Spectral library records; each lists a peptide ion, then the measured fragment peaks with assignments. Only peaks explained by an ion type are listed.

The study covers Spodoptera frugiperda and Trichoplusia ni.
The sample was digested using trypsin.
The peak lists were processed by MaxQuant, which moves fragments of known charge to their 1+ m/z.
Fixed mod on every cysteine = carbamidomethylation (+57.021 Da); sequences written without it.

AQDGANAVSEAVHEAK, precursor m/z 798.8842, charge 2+
110.072 16 imm(H)
129.102 9 y1-H2O
130.086 6 y1-NH3
147.113 11 y1
172.108 6 a2
183.076 56 b2-NH3
186.087 9 int AN
200.103 100 b2
218.150 15 y2
243.109 6 int GAN
257.125 8 int ANA
267.109 29 int HE
298.103 10 b3-NH3
314.146 8 int GANA
329.182 15 y3-H2O
338.145 8 int HEA
347.193 13 y3
354.141 8 b4-H2O
372.150 6 b4
425.177 17 b5-H2O
426.163 8 b5-NH3
437.215 7 int EAVH
443.189 8 b5
466.241 8 y4-H2O
484.251 74 y4
583.320 16 y5
654.357 29 y6
710.310 14 b8-NH3
1379.648 11 y14-H2O
1397.664 26 y14
Reliability: firm

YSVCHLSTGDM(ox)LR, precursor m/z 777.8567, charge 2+
110.072 42 imm(H)
133.043 30 imm(C(cam))
136.076 26 imm(Y)
175.119 34 y1
223.108 23 a2
233.092 20 b2-H2O
251.103 35 b2
288.203 76 y2
332.161 34 b3-H2O
371.240 38 y3-CH4SO
389.182 11 y7-H2O++
397.165 11 int VCH
411.181 19 int CHL
435.239 16 y3
484.200 10 int SVCH
543.290 11 y5-CH4SO
607.287 9 y5
619.266 31 a5
644.337 17 y6-CH4SO
647.260 20 b5
708.333 12 y6
731.366 100 y7-CH4SO
760.338 17 b6
795.365 56 y7
844.451 71 y8-CH4SO
908.449 34 y8
981.510 65 y9-CH4SO
1045.509 38 y9
1141.541 47 y10-CH4SO
1205.541 25 y10
1327.640 13 y12-CH4SO
Reliability: firm

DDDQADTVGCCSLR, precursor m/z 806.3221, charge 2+
158.093 2 y1-NH3
175.119 21 y1
200.103 3 int QA
201.123 3 int TV
203.066 10 a2
217.082 2 int DT
231.061 28 b2
244.093 22 int DQ
288.203 5 y2
315.130 4 int DQA
328.077 7 b3-H2O
346.088 22 b3
359.119 4 int DDQ
375.236 7 y3
378.090 2 int GCC
430.157 4 int DDQA
456.133 3 b4-H2O
474.147 10 b4
518.242 3 y4-NH3
527.173 3 b5-H2O
528.161 4 b5-NH3
535.266 10 y4
545.184 10 b5
695.297 11 y5
735.290 5 y6-NH3
743.242 4 b7-H2O
752.317 100 y6
851.386 33 y7
952.433 46 y8
1049.446 9 y9-H2O
1067.459 53 y9
1120.488 3 y10-H2O
1121.480 3 y10-NH3
1138.498 41 y10
1248.546 3 y11-H2O
1249.539 3 y11-NH3
1266.557 3 y11
Reliability: firm

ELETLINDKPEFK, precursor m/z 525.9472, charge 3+
120.081 36 imm(F)
129.102 55 y1-H2O
130.086 23 y1-NH3
147.113 36 y1
199.181 26 int LI-CO
203.102 8 int ET-CO
209.091 6 int PE-H2O
213.087 35 int ET-H2O
215.139 100 a2
225.123 29 b2-H2O
227.102 13 int PE
227.175 7 int LI
228.134 7 int IN
231.097 13 int ET
243.133 11 b2
244.129 7 int DK
294.181 51 y2
343.162 6 int IND
344.183 10 a3
354.165 8 b3-H2O
358.173 7 int NDK
374.171 13 int PEF
455.214 7 b4-H2O
502.269 10 y4-H2O
520.277 90 y4
648.371 32 y5
763.399 21 y6
860.418 23 y7-NH3
877.440 87 y7
973.508 7 y8-NH3
990.525 58 y8
1103.609 16 y9
1204.657 7 y10
Reliability: firm